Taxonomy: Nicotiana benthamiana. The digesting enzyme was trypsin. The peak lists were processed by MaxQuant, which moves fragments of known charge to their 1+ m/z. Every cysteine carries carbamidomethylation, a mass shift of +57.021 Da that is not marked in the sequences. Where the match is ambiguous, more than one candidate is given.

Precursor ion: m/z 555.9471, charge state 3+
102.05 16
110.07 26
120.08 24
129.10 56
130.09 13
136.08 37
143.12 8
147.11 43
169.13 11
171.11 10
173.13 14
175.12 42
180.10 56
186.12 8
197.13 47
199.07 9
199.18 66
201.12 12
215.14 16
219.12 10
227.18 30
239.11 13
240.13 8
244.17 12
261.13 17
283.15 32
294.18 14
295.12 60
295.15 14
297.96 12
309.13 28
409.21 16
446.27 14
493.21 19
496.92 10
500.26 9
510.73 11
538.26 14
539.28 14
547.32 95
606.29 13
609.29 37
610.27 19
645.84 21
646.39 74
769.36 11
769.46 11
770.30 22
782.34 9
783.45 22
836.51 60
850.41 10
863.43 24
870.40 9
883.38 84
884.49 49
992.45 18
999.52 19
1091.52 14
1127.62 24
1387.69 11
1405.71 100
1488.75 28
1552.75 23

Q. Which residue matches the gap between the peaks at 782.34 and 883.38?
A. The gap comes to 101.04. The residue that fits is threonine (T), residue mass 101.05.

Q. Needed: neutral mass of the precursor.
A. 1664.819 Da, obtained as 3 × (m/z − 1.00728).

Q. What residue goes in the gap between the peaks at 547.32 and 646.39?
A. For a gap of 99.07, the match is valine (V), with residue mass 99.07.

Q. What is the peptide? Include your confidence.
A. LM[Oxidation]DYKDTHVTTAVR (0.99)

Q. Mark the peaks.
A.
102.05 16 none
110.07 26 immonium H
120.08 24 none
129.10 56 none
130.09 13 none
136.08 37 immonium Y
143.12 8 int(AV-CO)
147.11 43 none
169.13 11 none
171.11 10 int(AV)
173.13 14 int(VT-CO)
175.12 42 y1
180.10 56 none
186.12 8 none
197.13 47 b2-CH4SO
199.07 9 none
199.18 66 none
201.12 12 int(VT)
215.14 16 none
219.12 10 none
227.18 30 none
239.11 13 int(TH)
240.13 8 none
244.17 12 none
261.13 17 b2
283.15 32 none
294.18 14 none
295.12 60 none
295.15 14 none
297.96 12 none
309.13 28 none
409.21 16 none
446.27 14 y4
493.21 19 none
496.92 10 none
500.26 9 y9++
510.73 11 b8++
538.26 14 none
539.28 14 none
547.32 95 y5
606.29 13 none
609.29 37 none
610.27 19 none
645.84 21 y11++
646.39 74 y6
769.36 11 none
769.46 11 none
770.30 22 none
782.34 9 b6
783.45 22 y7
836.51 60 none
850.41 10 none
863.43 24 none
870.40 9 none
883.38 84 b7
884.49 49 y8
992.45 18 none
999.52 19 y9
1091.52 14 none
1127.62 24 y10
1387.69 11 y12-H2O
1405.71 100 y12
1488.75 28 y13-CH4SO
1552.75 23 y13